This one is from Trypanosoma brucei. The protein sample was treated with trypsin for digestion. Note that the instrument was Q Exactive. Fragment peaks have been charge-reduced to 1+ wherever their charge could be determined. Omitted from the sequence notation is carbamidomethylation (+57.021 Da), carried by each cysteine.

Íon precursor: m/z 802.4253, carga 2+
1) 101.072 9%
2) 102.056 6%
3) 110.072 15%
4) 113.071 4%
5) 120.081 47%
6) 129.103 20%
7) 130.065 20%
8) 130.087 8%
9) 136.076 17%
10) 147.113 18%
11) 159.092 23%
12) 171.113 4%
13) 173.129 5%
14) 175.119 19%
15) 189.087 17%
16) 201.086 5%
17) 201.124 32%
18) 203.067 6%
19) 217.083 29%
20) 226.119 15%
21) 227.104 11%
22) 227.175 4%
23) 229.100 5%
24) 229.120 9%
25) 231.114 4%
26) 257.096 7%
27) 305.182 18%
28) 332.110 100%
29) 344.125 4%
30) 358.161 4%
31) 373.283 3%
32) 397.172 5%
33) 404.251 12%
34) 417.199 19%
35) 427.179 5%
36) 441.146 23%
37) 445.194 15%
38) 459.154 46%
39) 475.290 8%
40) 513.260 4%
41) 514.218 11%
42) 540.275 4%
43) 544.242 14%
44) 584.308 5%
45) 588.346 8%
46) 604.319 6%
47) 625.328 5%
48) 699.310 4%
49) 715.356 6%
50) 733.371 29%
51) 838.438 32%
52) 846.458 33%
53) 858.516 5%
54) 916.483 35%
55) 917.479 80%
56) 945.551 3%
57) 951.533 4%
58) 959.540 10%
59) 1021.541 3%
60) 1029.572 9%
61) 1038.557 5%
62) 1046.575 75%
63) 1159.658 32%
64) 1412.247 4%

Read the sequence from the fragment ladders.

For precursor m/z 802.4253 and charge 2+: neutral mass 1602.836 Da.

We read the y series from the C-terminus, starting from water plus a proton (19.018):
y1 147.113: +128.095 = K
y3 305.182: +158.069 = a gap consistent with A + S, or G + T
y4 404.251: +99.069 = V
y5 475.290: +71.039 = A
y7 733.371: +258.081 = a gap consistent with E + E
y8 846.458: +113.087 = L/I
y9 959.540: +113.082 = L/I
y10 1046.575: +87.035 = S
y11 1159.658: +113.083 = L/I
Subtract the last y ion from the whole peptide (MH+): 444.19 = a stretch of undetermined residues

b series, read from the N-terminus, beginning at a proton (1.007):
b2 217.083: +216.076 = a gap consistent with D + T, or E + S
b3 332.110: +115.027 = D
b4 445.194: +113.084 = L/I

Result: {216.076}DLLSLL{258.081}AV{158.069}K, incomplete where a mass is shown. I and L are not distinguished.

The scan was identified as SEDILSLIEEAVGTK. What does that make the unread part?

The gap of 216.076 is SE, calculated 216.075.
The gap of 258.081 is EE, calculated 258.085.
The gap of 158.069 is GT, calculated 158.069.
The whole peptide comes to 1602.835 Da, against 1602.836 measured.

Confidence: near certain, 99%
Annotation: 147.113 y1, 305.182 y3, 404.251 y4, 475.290 y5, 733.371 y7, 846.458 y8, 959.540 y9, 1046.575 y10, 1159.658 y11, 217.083 b2, 332.110 b3, 445.194 b4, 129.103 y1-H2O, 130.087 y1-NH3, 715.356 y7-H2O, 427.179 b4-H2O, 189.087 a2, 417.199 a4, 171.113 AV internal, 173.129 LS-CO internal, 201.086 EA internal, 201.124 LS internal, 227.175 IL internal, 229.120 DI internal, 358.161 EDI internal, 102.056 Imm-E